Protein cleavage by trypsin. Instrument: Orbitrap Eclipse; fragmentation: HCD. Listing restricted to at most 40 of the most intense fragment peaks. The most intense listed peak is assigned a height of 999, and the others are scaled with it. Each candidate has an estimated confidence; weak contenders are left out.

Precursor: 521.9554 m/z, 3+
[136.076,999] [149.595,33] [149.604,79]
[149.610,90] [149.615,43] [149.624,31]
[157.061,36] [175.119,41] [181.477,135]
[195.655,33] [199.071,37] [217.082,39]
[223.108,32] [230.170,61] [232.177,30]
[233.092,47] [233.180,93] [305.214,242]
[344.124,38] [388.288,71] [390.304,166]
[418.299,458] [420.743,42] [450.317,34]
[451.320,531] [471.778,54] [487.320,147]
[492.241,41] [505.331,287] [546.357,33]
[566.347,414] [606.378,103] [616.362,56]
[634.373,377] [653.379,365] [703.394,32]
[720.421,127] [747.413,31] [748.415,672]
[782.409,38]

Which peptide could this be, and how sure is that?
[TMTpro]-ISENYSDK[TMTpro] - very strong

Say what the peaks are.
136.076: imm(Y)
199.071: int SE-H2O
217.082: int SE
305.214: intact tag
390.304: a1
418.299: b1
451.320: y1
487.320: b2-H2O
505.331: b2
566.347: y2
606.378: a3
616.362: b3-H2O
634.373: b3
653.379: y3
720.421: a4
748.415: b4

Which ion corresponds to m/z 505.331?
Ion b2 is the peak at m/z 505.331: the first 2 residues (IS), charge 1+.